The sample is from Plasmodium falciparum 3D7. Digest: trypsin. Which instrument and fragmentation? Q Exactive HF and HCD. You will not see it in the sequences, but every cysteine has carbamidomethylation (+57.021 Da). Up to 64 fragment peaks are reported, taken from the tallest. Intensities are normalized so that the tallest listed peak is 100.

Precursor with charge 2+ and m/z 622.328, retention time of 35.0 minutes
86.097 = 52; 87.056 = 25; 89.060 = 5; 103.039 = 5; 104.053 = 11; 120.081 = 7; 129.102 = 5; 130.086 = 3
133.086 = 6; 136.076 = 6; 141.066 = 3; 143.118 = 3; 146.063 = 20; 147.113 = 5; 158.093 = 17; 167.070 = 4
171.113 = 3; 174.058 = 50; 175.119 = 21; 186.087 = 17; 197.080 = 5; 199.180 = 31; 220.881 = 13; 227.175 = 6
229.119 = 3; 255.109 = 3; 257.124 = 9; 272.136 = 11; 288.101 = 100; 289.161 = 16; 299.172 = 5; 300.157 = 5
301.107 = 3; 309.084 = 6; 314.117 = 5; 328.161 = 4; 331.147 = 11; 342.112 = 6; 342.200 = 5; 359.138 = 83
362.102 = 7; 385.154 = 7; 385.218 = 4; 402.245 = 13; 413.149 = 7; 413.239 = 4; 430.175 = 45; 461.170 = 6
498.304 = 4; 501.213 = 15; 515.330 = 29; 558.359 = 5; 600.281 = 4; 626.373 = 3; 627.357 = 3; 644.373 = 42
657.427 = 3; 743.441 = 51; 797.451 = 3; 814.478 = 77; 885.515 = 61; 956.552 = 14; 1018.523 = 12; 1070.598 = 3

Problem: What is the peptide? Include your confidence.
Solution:
* [+42.0106]-MNAAAVELINR, probability 99%

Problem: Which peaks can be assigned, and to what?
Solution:
175.119,y1+
289.161,y2+
402.245,y3+
515.330,y4+
644.373,y5+
743.441,y6+
814.478,y7+
885.515,y8+
956.552,y9+
1070.598,y10+
174.058,b1+
288.101,b2+
359.138,b3+
430.175,b4+
501.213,b5+
600.281,b6+
158.093,y1-NH3+
272.136,y2-NH3+
385.218,y3-NH3+
498.304,y4-NH3+
797.451,y7-NH3+
342.112,b3-NH3+
413.149,b4-NH3+
146.063,a1+
331.147,a3+
143.118,int AV-CO
171.113,int AV
186.087,int NA
199.180,int LI-CO
227.175,int LI
229.119,int VE
257.124,int NAA
300.157,int AVE
328.161,int NAAA
342.200,int VEL
413.239,int AVEL
86.097,immonium L/I
87.056,immonium N
104.053,immonium M

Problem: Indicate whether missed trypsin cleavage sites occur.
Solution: None were missed.